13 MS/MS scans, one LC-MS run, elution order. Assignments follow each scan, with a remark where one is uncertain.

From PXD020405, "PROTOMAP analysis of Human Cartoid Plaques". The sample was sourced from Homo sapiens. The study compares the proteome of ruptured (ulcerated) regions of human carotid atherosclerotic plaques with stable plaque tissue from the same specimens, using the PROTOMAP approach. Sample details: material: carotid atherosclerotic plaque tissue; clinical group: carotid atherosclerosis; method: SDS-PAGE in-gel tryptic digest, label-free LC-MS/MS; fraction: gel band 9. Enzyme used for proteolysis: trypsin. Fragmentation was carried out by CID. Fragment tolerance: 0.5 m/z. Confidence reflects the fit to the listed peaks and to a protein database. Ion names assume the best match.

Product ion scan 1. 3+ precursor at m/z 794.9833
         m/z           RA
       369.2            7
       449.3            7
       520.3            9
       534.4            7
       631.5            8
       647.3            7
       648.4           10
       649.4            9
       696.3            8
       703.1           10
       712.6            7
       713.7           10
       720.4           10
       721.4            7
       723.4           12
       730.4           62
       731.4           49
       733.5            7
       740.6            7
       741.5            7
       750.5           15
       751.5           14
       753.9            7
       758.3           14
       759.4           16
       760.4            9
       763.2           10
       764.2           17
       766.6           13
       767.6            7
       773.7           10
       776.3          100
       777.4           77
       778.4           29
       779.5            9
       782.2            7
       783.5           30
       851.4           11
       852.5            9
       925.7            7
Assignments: 449.3 (y3 +NC[+57.0215]R), 520.3 (y4 +A), 764.2 (y6 +DE), 851.4 (y7 +S), 703.1 (b12²⁺), 696.3 (b6-H2O)
Assignment: RLLC[+57.0215]NGDNDC[+71.0371]GDQSDEANC[+57.0215]R
Match probability: 35%
Other candidates: something else, 65%

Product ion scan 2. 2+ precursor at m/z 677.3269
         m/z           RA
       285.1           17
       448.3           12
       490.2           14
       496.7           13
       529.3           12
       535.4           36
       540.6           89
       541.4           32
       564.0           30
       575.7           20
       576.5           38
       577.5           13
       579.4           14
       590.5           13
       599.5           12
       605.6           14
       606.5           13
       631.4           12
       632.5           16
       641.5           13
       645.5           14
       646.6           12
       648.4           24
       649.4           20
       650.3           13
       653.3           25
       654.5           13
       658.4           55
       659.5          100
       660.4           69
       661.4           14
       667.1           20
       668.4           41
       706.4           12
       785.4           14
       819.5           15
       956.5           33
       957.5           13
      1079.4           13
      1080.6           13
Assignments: 448.3 (y4), 535.4 (y5 +S), 648.4 (y6 +L), 785.4 (y7 +H), 956.5 (y9 +GN), 564.0 (y11²⁺ +GL), 599.5 (y12²⁺ +A), 285.1 (b3 +[+27.9949]-QAG), 706.4 (b7), 819.5 (b8 +L), 590.5 (b12²⁺ or y12-H2O²⁺), 668.4 (prec-H2O²⁺), 957.5 (y9 iso1)
Assignment: [+27.9949]-QAGLGNHLSGSER
Match probability: 90%
Other candidates: none close

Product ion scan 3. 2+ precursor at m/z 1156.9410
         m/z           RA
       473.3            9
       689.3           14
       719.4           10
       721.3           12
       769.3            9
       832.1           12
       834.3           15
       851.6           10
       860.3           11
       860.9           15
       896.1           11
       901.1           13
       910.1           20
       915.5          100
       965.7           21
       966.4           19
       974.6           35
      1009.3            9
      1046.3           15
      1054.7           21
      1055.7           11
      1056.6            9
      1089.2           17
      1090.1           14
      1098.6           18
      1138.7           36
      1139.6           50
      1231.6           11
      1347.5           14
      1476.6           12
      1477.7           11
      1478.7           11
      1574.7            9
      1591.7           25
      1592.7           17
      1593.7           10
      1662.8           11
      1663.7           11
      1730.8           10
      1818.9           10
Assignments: 721.3 (y7), 1231.6 (y11), 1730.8 (y15), 719.4 (b6), 834.3 (b7 +D), 1347.5 (b11), 1476.6 (b12 +E), 1591.7 (b13 +D), 1662.8 (b14 +A), 832.1 (b14²⁺), 1818.9 (b16 +GV), 910.1 (b16²⁺), 974.6 (b17²⁺ +E), 1054.7 (b18²⁺ +C[+57.0215]), 1574.7 (b13-NH3), 965.7 (y9 or b17-H2O²⁺), 1477.7 (b12 iso1), 1592.7 (b13 iso1), 1663.7 (b14 iso1)
Assignment: NSWGHHDC[+57.0215]SHEEDAGVEC[+57.0215]SV at M+1
Match probability: 99%
Other candidates: none close

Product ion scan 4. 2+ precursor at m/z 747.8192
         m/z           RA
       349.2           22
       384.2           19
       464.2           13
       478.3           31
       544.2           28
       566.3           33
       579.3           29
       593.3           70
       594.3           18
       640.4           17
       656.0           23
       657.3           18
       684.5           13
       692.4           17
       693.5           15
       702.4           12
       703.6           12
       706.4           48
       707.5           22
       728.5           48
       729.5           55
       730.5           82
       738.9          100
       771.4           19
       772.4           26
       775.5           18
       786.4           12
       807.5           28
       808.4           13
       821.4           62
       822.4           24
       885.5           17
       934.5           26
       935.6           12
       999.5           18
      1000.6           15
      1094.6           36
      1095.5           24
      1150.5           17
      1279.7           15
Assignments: 349.2 (y2 +C[+71.0371]R), 478.3 (y3 +E), 593.3 (y4 +D), 706.4 (y5 +I), 821.4 (y6 +D), 934.5 (y7 +L), 1094.6 (y8 +C[+57.0215]), 1279.7 (y10 +GQ), 640.4 (y10²⁺), 384.2 (b4-NH3), 544.2 (b5-NH3), 657.3 (b6-NH3), 771.4 (b7-H2O), 772.4 (b7-NH3), 885.5 (b8-NH3), 999.5 (b9-H2O), 738.9 (prec-H2O²⁺), 594.3 (y4 iso1), 707.5 (y5 iso1), 822.4 (y6 iso1), 935.6 (y7 iso1), 1095.5 (y8 iso1)
Assignment: QSGQC[+57.0215]LDIDEC[+71.0371]R
Match probability: 75%
Other candidates: something else, 25%

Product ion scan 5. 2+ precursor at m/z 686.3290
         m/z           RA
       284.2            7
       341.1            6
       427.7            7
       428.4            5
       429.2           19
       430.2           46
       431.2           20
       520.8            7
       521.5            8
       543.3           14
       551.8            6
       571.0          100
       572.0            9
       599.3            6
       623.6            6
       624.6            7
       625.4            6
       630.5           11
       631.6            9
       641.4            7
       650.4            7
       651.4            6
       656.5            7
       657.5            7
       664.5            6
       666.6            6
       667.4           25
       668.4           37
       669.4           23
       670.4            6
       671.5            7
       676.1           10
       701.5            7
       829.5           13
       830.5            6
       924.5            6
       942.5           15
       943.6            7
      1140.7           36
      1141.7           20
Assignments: nothing assigned
Assignment: none found

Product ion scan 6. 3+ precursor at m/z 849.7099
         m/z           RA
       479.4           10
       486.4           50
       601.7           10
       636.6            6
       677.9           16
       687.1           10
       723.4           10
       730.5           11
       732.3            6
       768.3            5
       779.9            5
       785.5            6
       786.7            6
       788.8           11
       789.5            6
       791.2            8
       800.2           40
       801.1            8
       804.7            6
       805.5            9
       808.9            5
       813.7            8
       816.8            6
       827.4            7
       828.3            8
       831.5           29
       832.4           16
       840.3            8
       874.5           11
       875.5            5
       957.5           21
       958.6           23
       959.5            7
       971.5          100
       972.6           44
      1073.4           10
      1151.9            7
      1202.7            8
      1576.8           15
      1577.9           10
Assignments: 874.5 (y6), 971.5 (y7 +P), 486.4 (y7²⁺), 730.5 (b6), 958.6 (b8 +DI), 1073.4 (b9 +D), 1202.7 (b10 +E), 601.7 (b10²⁺), 732.3 (b12²⁺ +C[+57.0215]T), 1576.8 (b13 +I), 788.8 (b13²⁺), 786.7 (y12-H2O²⁺), 827.4 (b7-H2O), 723.4 (b12-H2O²⁺), 779.9 (b13-H2O²⁺), 875.5 (y6 iso1), 959.5 (b8 iso1), 972.6 (y7 iso1), 1577.9 (b13 iso1)
Assignment: RGEQC[+57.0215]VDIDEC[+57.0215]TIPPYC[+71.0371]HQR
Match probability: 35%
Other candidates: something else, 65%

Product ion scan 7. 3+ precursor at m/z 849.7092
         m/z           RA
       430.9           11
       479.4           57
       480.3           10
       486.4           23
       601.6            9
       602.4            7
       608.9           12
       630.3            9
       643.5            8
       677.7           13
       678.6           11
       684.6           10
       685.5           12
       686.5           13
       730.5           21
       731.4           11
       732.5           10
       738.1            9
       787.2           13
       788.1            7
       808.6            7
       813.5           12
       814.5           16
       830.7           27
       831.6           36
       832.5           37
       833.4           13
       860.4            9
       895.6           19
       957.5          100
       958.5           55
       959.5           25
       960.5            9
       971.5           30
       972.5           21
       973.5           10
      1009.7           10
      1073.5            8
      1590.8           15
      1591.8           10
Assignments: nothing assigned
Assignment: not identified

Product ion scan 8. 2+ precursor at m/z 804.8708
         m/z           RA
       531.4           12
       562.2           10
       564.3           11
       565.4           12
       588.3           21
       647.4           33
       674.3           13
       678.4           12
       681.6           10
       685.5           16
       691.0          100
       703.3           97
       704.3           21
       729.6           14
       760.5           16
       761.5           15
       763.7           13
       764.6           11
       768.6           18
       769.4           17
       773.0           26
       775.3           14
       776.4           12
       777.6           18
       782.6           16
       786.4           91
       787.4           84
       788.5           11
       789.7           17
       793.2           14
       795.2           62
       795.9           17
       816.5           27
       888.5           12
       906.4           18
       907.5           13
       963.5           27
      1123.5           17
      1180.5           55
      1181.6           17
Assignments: 531.4 (y4), 588.3 (y5 +G), 703.3 (y6 +N[+0.9840]), 816.5 (y7 +L), 963.5 (y8 +M[+15.9949]), 1123.5 (y9 +C[+57.0215]), 562.2 (y9²⁺), 1180.5 (y10 +G), 647.4 (y11²⁺ +L), 691.0 (y12²⁺ +S), 793.2 (b7), 906.4 (b8 +L), 775.3 (b7-H2O), 888.5 (b8-H2O), 795.9 (prec-H2O²⁺), 704.3 (y6 iso1), 907.5 (b8 iso1), 1181.6 (y10 iso1)
Assignment: EVSLGC[+57.0215]M[+15.9949]LN[+0.9840]GQEVR
Match probability: 98%
Other candidates: none close

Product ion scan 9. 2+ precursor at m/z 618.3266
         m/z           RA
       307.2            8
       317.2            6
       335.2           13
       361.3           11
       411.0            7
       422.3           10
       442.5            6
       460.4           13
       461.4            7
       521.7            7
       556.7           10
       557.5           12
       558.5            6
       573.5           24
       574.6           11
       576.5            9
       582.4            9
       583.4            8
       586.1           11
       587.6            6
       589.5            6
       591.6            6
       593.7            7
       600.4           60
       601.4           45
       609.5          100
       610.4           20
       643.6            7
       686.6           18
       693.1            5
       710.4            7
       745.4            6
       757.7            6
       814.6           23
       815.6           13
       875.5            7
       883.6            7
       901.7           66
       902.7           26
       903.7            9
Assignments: 361.3 (y3 +LTK), 460.4 (y4 +V), 573.5 (y5 +I), 686.6 (y6 +I), 757.7 (y7 +A), 814.6 (y8 +G), 901.7 (y9 +S), 335.2 (b2 +C[+57.0215]C[+71.0371]), 422.3 (b3 +S), 875.5 (b8), 883.6 (y9-H2O), 317.2 (b2-H2O), 307.2 (a2), 609.5 (prec-H2O²⁺), 574.6 (y5 iso1), 815.6 (y8 iso1), 902.7 (y9 iso1)
Assignment: C[+57.0215]C[+71.0371]SGAIIVLTK
Match probability: 90%
Other candidates: none close

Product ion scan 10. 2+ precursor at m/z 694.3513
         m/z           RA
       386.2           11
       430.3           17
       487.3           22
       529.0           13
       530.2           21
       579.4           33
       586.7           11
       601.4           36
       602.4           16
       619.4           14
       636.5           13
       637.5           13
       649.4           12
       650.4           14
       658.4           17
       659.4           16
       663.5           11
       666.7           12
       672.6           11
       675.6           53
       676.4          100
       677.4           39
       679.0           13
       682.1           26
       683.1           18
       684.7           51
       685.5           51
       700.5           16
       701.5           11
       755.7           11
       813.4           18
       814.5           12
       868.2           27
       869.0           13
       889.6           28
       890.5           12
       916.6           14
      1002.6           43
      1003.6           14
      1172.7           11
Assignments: 430.3 (y4), 487.3 (y5 +G), 889.6 (y8 +C[+57.0215]T[+27.9949]I), 1002.6 (y9 +I), 1172.7 (y11 +GI), 386.2 (b4), 685.5 (prec-H2O²⁺), 890.5 (y8 iso1), 1003.6 (y9 iso1)
Assignment: NTGIIC[+57.0215]T[+27.9949]IGPASR
Match probability: 85%
Other candidates: something else, 15%

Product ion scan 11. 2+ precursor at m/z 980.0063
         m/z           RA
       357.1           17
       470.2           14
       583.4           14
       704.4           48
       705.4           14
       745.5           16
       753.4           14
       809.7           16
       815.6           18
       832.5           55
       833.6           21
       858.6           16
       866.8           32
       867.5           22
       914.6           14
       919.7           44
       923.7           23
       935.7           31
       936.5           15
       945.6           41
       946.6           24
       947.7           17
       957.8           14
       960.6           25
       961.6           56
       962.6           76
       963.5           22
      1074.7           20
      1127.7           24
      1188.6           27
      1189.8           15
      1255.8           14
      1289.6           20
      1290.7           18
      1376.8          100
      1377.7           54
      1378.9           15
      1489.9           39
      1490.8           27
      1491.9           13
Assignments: 704.4 (y6), 832.5 (y7 +Q), 945.6 (y8 +I), 1074.7 (y9 +E), 1188.6 (y10 +N), 1289.6 (y11 +T), 1376.8 (y12 +S), 1489.9 (y13 +I), 745.5 (y13²⁺), 809.7 (y14²⁺ +Q), 866.8 (y15²⁺ +N[+0.9840]), 923.7 (y16²⁺ +I), 470.2 (b4), 583.4 (b5 +I), 1127.7 (b10), 1255.8 (b11 +Q), 914.6 (y16-H2O²⁺), 753.4 (b7-H2O), 867.5 (b8-H2O), 705.4 (y6 iso1), 833.6 (y7 iso1), 946.6 (y8 iso1), 1189.8 (y10 iso1), 1290.7 (y11 iso1), 1377.7 (y12 iso1), 1490.8 (y13 iso1)
Assignment: IIN[+0.9840]QISTNEIQSDQNLK
Match probability: 75%
Other candidates: IINQ[+0.9840]ISTNEIQSDQNLK, 20%
The peaks do not settle the modification site.

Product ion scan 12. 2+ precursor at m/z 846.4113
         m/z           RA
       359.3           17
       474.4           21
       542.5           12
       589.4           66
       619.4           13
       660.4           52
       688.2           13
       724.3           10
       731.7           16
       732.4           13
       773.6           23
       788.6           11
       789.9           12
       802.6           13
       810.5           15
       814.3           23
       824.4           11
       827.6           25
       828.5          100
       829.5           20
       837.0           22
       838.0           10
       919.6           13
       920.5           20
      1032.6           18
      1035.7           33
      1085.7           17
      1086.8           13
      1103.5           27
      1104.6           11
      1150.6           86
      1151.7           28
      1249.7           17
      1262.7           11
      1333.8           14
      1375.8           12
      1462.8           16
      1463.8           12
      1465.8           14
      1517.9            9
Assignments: 359.3 (y3 +IAR), 474.4 (y4 +D), 589.4 (y5 +N[+0.9840]), 660.4 (y6 +A), 773.6 (y7 +L), 920.5 (y8 +M[+15.9949]), 1035.7 (y9 +D), 1150.6 (y10 +D), 1249.7 (y11 +V), 1465.8 (y13 +DT), 789.9 (y14²⁺ +L), 542.5 (b5), 919.6 (b8 +DDM[+15.9949]), 1032.6 (b9 +L), 1103.5 (b10 +A), 1333.8 (b12 +N[+0.9840]D), 1517.9 (b14 +IA), 1085.7 (b10-H2O), 1086.8 (b10-H2O iso1), 1104.6 (b10 iso1), 1151.7 (y10 iso1)
Assignment: LLDTVDDM[+15.9949]LAN[+0.9840]DIAR
Match probability: 98%
Other candidates: none close

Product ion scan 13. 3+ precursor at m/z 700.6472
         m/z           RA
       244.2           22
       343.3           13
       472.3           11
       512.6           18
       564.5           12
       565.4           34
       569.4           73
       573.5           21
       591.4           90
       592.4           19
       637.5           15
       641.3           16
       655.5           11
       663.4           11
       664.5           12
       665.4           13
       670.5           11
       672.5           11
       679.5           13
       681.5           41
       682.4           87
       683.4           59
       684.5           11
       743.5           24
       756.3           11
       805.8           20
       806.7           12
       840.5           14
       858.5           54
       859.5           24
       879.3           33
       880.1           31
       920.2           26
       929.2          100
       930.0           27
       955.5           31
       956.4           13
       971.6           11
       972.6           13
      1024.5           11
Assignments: 244.2 (y2 +PK), 343.3 (y3 +V), 472.3 (y4 +E), 743.5 (y7 +GTI), 858.5 (y8 +D), 971.6 (y9 +I), 573.5 (y10²⁺ +C[+71.0371]), 637.5 (y11²⁺ +Q), 641.3 (b5), 756.3 (b6 +D), 955.5 (b8 +AQ), 565.4 (b9²⁺ +C[+71.0371]), 679.5 (b11²⁺ +ID), 879.3 (b15²⁺), 929.2 (b16²⁺ +V), 840.5 (y8-H2O), 670.5 (b11-H2O²⁺), 920.2 (b16-H2O²⁺), 859.5 (y8 iso1), 956.4 (b8 iso1)
Assignment: C[+57.0215]SYTEDAQC[+71.0371]IDGTIEVPK
Match probability: 90%
Other candidates: none close